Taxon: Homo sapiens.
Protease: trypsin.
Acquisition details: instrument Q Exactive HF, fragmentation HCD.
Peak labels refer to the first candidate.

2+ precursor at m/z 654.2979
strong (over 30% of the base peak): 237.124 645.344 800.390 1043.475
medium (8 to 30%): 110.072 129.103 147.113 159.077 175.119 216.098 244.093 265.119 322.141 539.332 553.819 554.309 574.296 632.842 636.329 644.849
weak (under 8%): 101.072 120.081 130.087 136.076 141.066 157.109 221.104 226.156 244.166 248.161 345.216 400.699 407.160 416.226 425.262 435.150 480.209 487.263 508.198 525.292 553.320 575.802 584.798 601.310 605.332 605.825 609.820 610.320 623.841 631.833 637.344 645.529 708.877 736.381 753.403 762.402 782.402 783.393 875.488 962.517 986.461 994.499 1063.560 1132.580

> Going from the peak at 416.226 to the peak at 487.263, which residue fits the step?
The interval measures 71.037 and matches alanine (A), residue mass 71.037.

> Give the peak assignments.
175.12 is y1, 416.23 is y4, 487.26 is y5, 574.30 is y6, 800.39 is y8, 400.70 is y8^2, 986.46 is y9, 1043.48 is y10, 265.12 is b2, 322.14 is b3, 157.11 is y1-18, 237.12 is a2, 141.07 is internal SA-18, 159.08 is internal SA, 216.10 is internal SAG, 244.09 is internal GE[Carbamidomethyl], 136.08 is imm Y

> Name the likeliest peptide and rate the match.
TYGE[Carbamidomethyl]PESAGPSR
P(correct): 0.90